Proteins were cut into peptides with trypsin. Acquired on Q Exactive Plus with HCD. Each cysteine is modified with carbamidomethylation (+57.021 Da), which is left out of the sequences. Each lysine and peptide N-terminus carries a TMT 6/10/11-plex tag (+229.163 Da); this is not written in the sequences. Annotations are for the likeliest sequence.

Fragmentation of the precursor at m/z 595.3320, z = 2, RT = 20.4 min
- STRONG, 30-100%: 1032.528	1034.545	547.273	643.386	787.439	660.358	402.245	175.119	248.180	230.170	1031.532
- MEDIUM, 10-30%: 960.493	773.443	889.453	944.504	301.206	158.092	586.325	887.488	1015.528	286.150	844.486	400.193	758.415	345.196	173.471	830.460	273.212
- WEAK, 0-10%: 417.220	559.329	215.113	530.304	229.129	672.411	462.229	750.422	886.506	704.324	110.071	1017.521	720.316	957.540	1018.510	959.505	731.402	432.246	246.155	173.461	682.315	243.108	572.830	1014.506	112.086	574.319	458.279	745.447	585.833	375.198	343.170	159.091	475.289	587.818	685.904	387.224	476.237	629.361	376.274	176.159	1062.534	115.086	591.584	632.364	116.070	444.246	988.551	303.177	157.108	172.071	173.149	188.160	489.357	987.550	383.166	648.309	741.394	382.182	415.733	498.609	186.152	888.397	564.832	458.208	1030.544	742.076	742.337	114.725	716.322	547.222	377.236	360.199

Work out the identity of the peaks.
175.12 -> y1 +R, 246.16 -> y2 +A, 303.18 -> y3 +G, 360.20 -> y4 +G, 417.22 -> y5 +G, 530.30 -> y6 +I, 643.39 -> y7 +L, 758.42 -> y8 +D, 889.45 -> y9 +M, 301.21 -> b1 +A, 432.25 -> b2 +M, 547.27 -> b3 +D, 660.36 -> b4 +L, 773.44 -> b5 +I, 830.46 -> b6 +G, 887.49 -> b7 +G, 944.50 -> b8 +G, 157.11 -> y1-H2O, 158.09 -> y1-NH3, 229.13 -> y2-NH3, 286.15 -> y3-NH3, 343.17 -> y4-NH3, 400.19 -> y5-NH3, 741.39 -> y8-NH3, 273.21 -> a1, 632.36 -> a4, 745.45 -> a5, 586.33 -> precursor-H2O++, 172.07 -> int GGG, 243.11 -> int GGGA, 112.09 -> imm. R-NH3, 230.17 -> cleaved tag

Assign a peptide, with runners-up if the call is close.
{"AMDLIGGGAR": "99%"}

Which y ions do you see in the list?
y1, y2, y3, y4, y5, y6, y7, y8 and y9.